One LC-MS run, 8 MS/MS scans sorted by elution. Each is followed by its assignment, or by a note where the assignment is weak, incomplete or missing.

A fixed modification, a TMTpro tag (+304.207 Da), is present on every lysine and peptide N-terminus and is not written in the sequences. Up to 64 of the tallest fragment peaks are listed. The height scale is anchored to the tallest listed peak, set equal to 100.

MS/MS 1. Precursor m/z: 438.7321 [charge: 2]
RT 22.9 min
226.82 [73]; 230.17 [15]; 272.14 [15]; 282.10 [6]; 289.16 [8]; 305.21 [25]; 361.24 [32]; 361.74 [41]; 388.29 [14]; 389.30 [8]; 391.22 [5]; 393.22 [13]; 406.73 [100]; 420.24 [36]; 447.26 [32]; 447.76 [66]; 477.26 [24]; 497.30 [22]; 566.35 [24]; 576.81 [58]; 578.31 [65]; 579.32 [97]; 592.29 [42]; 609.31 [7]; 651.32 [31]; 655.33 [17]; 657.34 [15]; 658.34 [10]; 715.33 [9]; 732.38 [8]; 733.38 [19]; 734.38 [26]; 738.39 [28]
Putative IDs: no reliable match
Precursor neutral mass: 875.450 Da

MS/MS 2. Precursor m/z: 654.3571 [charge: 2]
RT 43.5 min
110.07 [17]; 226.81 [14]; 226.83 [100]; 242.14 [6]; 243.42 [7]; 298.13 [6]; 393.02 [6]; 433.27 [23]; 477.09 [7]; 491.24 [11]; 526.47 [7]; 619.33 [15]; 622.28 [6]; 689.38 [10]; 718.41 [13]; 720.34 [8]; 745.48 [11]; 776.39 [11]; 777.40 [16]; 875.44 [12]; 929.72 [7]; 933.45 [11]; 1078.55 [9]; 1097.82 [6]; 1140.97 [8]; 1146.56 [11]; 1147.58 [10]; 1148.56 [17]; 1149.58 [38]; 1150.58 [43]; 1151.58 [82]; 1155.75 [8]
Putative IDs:
1. QGEVVGAMGR, 0.70
Precursor neutral mass: 1306.700 Da
Assignments:
110.07 [17] (unassigned); 226.81 [14] (unassigned); 226.83 [100] (unassigned); 242.14 [6] (unassigned); 243.42 [7] (unassigned); 298.13 [6] (unassigned); 393.02 [6] (unassigned); 433.27 [23] (b1); 477.09 [7] (unassigned); 491.24 [11] (y5); 526.47 [7] (unassigned); 619.33 [15] (b3); 622.28 [6] (unassigned); 689.38 [10] (y7); 718.41 [13] (b4); 720.34 [8] (unassigned); 745.48 [11] (unassigned); 776.39 [11] (unassigned); 777.40 [16] (unassigned); 875.44 [12] (y9); 929.72 [7] (unassigned); 933.45 [11] (unassigned); 1078.55 [9] (unassigned); 1097.82 [6] (unassigned); 1140.97 [8] (unassigned); 1146.56 [11] (unassigned); 1147.58 [10] (unassigned); 1148.56 [17] (unassigned); 1149.58 [38] (unassigned); 1150.58 [43] (unassigned); 1151.58 [82] (unassigned); 1155.75 [8] (unassigned)

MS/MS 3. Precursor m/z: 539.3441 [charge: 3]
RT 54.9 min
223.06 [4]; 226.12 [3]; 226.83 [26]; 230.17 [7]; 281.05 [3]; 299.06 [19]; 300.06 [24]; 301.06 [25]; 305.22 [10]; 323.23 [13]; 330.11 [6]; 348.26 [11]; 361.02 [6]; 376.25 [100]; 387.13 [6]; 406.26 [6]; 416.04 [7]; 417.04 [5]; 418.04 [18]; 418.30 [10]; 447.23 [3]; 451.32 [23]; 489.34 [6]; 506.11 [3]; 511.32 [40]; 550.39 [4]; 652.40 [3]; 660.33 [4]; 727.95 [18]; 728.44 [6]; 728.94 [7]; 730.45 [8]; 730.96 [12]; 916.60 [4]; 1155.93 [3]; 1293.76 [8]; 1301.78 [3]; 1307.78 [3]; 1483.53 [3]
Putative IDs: no peptide assigned
Precursor neutral mass: 1615.010 Da

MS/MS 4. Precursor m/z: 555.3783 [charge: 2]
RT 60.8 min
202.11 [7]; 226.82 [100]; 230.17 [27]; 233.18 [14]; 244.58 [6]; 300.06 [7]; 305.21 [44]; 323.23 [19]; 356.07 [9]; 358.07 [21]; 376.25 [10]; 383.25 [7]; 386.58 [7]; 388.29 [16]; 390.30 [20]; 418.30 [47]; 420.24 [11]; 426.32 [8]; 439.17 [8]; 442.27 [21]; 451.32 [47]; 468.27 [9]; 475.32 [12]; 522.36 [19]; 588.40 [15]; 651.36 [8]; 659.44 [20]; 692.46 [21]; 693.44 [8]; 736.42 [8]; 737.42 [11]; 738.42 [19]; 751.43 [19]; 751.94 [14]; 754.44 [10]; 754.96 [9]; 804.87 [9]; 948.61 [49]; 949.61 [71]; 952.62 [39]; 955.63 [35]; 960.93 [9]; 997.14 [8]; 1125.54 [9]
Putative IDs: no confident match
Precursor neutral mass: 1108.742 Da

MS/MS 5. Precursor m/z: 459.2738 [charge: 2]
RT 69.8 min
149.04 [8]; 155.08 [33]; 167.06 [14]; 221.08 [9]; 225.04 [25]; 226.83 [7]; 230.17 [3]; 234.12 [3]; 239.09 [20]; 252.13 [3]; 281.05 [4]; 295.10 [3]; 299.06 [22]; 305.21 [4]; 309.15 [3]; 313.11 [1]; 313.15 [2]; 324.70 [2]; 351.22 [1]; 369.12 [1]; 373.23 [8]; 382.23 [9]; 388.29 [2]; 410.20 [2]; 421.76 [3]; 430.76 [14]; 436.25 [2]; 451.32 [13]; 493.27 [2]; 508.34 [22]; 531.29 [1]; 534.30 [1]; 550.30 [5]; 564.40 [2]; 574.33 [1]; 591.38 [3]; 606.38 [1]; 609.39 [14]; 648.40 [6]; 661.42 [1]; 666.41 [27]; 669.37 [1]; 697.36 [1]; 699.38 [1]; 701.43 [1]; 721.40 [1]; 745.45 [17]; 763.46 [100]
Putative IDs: unidentified
Precursor neutral mass: 916.533 Da

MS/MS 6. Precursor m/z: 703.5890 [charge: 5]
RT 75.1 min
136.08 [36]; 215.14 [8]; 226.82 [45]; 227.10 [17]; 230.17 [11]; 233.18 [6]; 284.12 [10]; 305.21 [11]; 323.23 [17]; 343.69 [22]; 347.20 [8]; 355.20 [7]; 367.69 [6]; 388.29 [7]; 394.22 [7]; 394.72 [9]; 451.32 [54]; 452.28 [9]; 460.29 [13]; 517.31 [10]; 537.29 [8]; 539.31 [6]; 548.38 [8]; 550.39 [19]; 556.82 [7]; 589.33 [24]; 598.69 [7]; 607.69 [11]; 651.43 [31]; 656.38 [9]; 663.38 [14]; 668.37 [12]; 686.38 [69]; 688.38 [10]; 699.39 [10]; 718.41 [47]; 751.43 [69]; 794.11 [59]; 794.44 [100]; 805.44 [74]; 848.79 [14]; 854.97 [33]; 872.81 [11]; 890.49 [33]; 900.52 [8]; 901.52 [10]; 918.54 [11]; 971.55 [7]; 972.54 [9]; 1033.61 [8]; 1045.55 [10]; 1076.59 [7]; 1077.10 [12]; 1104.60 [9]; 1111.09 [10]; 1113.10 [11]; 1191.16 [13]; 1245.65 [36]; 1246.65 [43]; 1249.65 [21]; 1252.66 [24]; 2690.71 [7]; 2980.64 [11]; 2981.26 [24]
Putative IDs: unidentified
Precursor neutral mass: 3512.909 Da

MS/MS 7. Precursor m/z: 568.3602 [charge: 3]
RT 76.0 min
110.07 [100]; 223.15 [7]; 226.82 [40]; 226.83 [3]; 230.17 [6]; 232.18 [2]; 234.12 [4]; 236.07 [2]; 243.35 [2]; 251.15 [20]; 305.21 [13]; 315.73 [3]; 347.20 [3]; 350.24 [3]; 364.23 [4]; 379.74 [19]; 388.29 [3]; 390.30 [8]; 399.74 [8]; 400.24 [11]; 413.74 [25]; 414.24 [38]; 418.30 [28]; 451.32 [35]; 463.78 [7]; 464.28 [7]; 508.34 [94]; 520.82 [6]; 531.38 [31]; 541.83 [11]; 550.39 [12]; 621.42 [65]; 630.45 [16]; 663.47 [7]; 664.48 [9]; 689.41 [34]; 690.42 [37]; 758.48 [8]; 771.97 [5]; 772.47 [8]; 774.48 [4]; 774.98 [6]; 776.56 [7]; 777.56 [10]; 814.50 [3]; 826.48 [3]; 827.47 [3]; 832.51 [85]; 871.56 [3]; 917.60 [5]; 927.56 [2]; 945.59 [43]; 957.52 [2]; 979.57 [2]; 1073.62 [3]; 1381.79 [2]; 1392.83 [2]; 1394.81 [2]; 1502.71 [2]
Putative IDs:
1. IIVSDLHLGK, 0.95
Mods: only the fixed ones
Calculated mass: 1702.0638 Da
Species: Bdellovibrio bacteriovorus
Precursor neutral mass: 1702.059 Da
Assignments:
110.07 [100] (immonium H); 223.15 [7] (internal LH-CO); 226.82 [40] (unassigned); 226.83 [3] (unassigned); 230.17 [6] (unassigned); 232.18 [2] (unassigned); 234.12 [4] (unassigned); 236.07 [2] (unassigned); 243.35 [2] (unassigned); 251.15 [20] (internal LH); 305.21 [13] (tag ion); 315.73 [3] (unassigned); 347.20 [3] (unassigned); 350.24 [3] (unassigned); 364.23 [4] (internal LHL); 379.74 [19] (y4²⁺); 388.29 [3] (unassigned); 390.30 [8] (a1); 399.74 [8] (unassigned); 400.24 [11] (unassigned); 413.74 [25] (unassigned); 414.24 [38] (unassigned); 418.30 [28] (b1); 451.32 [35] (y1); 463.78 [7] (unassigned); 464.28 [7] (unassigned); 508.34 [94] (y2); 520.82 [6] (unassigned); 531.38 [31] (b2); 541.83 [11] (b7²⁺); 550.39 [12] (unassigned); 621.42 [65] (y3); 630.45 [16] (b3); 663.47 [7] (unassigned); 664.48 [9] (unassigned); 689.41 [34] (unassigned); 690.42 [37] (unassigned); 758.48 [8] (y4); 771.97 [5] (unassigned); 772.47 [8] (unassigned); 774.48 [4] (unassigned); 774.98 [6] (unassigned); 776.56 [7] (unassigned); 777.56 [10] (unassigned); 814.50 [3] (b5-H2O); 826.48 [3] (unassigned); 827.47 [3] (unassigned); 832.51 [85] (b5); 871.56 [3] (y5); 917.60 [5] (a6); 927.56 [2] (unassigned); 945.59 [43] (b6); 957.52 [2] (unassigned); 979.57 [2] (unassigned); 1073.62 [3] (y7); 1381.79 [2] (unassigned); 1392.83 [2] (unassigned); 1394.81 [2] (unassigned); 1502.71 [2] (unassigned)
Probable co-eluting peptide: VGLDHVLLVK (3+, m/z 567.70): y2 at 550.39, y3 at 663.47, b4 at 689.41, y4 at 776.56, b5 at 826.48

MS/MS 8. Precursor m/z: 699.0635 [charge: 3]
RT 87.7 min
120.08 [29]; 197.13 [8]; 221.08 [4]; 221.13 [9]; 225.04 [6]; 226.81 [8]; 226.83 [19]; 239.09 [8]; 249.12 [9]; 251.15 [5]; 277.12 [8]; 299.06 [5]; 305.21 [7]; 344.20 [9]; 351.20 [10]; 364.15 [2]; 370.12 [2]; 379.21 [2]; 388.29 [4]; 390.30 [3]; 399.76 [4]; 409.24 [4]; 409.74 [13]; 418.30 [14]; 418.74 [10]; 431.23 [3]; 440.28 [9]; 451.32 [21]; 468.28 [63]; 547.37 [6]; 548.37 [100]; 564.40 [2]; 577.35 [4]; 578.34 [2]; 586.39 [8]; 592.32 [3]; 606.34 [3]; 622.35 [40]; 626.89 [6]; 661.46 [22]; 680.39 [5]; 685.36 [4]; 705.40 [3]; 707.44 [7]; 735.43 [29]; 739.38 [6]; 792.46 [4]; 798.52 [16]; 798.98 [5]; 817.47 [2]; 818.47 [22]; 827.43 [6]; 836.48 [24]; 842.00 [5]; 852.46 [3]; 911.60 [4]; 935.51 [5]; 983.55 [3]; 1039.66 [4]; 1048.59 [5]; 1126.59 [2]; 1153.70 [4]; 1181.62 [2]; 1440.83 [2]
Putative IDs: no reliable match
Precursor neutral mass: 2094.169 Da
Part of the spectrum fits: YPGLTFESPVFVNGAIHLPK (4+, m/z 699.40): y1 at 451.32, y2 at 548.37, b3 at 622.35, y3 at 661.46, b4 at 735.43, y4 at 798.52, b5 at 836.48, y5 at 911.60, b6 at 983.55, y7 at 1039.66, y8 at 1153.70

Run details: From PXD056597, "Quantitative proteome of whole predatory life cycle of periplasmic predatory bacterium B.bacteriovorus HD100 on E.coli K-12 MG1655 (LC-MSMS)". Source organism: Bdellovibrio bacteriovorus HD100. Recorded for this sample: strain: HD100 and K-12 MG1655; material: cell pellet; genotype: wild type; medium: Ca/HEPES buffer. The peptides result from digestion with trypsin. The spectra were recorded on Orbitrap Fusion Lumos.